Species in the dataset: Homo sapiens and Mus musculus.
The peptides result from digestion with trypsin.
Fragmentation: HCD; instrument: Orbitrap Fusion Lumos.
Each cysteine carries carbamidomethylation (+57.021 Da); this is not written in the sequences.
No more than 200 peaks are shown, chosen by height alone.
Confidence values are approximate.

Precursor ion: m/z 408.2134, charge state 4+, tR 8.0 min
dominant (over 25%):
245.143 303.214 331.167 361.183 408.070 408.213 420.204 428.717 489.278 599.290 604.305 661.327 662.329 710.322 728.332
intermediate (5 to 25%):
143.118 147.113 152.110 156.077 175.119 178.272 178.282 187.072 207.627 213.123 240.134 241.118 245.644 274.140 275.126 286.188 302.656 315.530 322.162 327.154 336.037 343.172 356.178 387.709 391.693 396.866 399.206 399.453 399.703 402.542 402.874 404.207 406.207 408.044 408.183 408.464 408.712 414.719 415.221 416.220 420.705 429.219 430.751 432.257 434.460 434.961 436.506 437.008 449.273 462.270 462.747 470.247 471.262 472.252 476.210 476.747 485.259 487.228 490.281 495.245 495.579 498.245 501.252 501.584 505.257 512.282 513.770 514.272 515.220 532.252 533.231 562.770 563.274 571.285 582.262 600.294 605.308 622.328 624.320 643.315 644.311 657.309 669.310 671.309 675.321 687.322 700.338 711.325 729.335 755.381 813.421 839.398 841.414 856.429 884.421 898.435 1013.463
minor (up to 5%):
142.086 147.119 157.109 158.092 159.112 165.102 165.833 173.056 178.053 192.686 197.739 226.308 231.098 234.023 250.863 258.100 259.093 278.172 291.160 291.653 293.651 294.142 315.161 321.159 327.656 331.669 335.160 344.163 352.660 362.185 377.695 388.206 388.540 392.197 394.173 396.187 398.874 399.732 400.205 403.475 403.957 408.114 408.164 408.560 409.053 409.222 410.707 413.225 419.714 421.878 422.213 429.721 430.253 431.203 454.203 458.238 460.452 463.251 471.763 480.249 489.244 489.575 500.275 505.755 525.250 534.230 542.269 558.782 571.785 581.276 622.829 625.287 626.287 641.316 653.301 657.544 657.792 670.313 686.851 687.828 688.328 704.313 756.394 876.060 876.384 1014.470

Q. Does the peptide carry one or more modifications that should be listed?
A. None.

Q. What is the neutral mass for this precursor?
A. Multiplying (m/z − 1.00728) by 4 gives a neutral mass of 1628.824 Da.

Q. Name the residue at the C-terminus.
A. Lysine [K].

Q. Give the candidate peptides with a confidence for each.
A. KEEGRAGAGLGDGERK, 99%

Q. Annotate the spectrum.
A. y6 (661.327); y4 (489.278); prec++++ (408.213); y4++ (245.143); b9++ (428.717); b9-NH3++ (420.204); y5 (604.305); y6 isotope (662.329); y6++ (331.167); y2 (303.214); y6-H2O (643.315); b9++ isotope (429.219); b9-NH3++ isotope (420.705); y4 isotope (490.281); y1 (147.113); y5++ (302.656); b9-NH3 (839.398); b7-NH3++ (356.178); y5 isotope (605.308); y3 (432.257); y4++ isotope (245.644); b15+++ (495.245); prec++++ 2nd isotope (408.712); y2++ (152.110); b10++ (485.259); y13++ (622.328); y6-H2O++ (322.162); b9 (856.429); y7++ (387.709); b11-NH3++ (505.257); y8-H2O (813.421); b12-NH3++ (562.770); EGR internal (343.172); y15+++ isotope (501.584); b10-NH3++ (476.747); b11++ isotope (514.272); y13+++ (415.221); b12++ (571.285); y4-NH3 (472.252); b11++ (513.770); b2-H2O (240.134); b15+++ isotope (495.579); b12-NH3++ isotope (563.274); b2-NH3 (241.118); prec++++ isotope (408.464); y15+++ (501.252); y2-NH3 (286.188); b8-NH3++ (391.693); EG internal (187.072); y3-H2O++ (207.627); b5-H2O++ (291.653); b12++ isotope (571.785); y14+++ (458.238); b9++ 2nd isotope (429.721); y14++ (686.851); y5-NH3++ (294.142); EE-CO internal (231.098); prec-NH3++++ (403.957); y5-H2O++ (293.651); b8-NH3++ isotope (392.197); y7-H2O (756.394); EE internal (259.093); y13++ isotope (622.829); b9-H2O++ (419.714); y10++ (480.249); b11-NH3++ isotope (505.755); y6++ isotope (331.669); GD internal (173.056)